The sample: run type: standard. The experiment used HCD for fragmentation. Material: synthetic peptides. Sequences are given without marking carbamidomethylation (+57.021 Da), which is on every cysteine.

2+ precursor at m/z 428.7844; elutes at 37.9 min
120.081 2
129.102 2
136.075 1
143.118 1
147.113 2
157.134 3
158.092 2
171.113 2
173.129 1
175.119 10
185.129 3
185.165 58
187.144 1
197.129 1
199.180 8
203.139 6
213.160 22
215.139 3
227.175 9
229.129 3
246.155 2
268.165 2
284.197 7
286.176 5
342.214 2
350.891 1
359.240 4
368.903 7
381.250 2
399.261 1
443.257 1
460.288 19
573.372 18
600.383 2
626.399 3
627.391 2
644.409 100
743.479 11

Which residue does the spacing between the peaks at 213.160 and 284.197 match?
The spacing comes out at 71.037. That corresponds to alanine (A), residue mass 71.037.

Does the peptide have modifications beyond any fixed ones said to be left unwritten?
The answer is no.

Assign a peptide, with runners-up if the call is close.
LVALTLAR
P(correct): 0.99

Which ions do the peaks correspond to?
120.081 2 unknown
129.102 2 unknown
136.075 1 unknown
143.118 1 internal VA-CO
147.113 2 unknown
157.134 3 internal AL-CO
158.092 2 y_1-NH3
171.113 2 internal VA
173.129 1 unknown
175.119 10 y_1
185.129 3 internal AL
185.165 58 a_2
187.144 1 internal LT-CO
197.129 1 internal LT-H2O
199.180 8 unknown
203.139 6 unknown
213.160 22 b_2
215.139 3 internal LT
227.175 9 unknown
229.129 3 y_2-NH3
246.155 2 y_2
268.165 2 internal ALT-H2O
284.197 7 b_3
286.176 5 internal ALT
342.214 2 y_3-NH3
350.891 1 unknown
359.240 4 y_3
368.903 7 unknown
381.250 2 unknown
399.261 1 internal ALTL
443.257 1 y_4-NH3
460.288 19 y_4
573.372 18 y_5
600.383 2 unknown
626.399 3 y_6-H2O
627.391 2 unknown
644.409 100 y_6
743.479 11 y_7

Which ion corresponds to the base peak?
You are looking at y_6 at m/z 644.409, which corresponds to the last 6 residues (ALTLAR), charge 1+.

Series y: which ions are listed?
y1, y2, y3, y4, y5, y6 and y7.

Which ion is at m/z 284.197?
The signal at m/z 284.197 corresponds to b_3, namely the first 3 residues (LVA), charge 1+.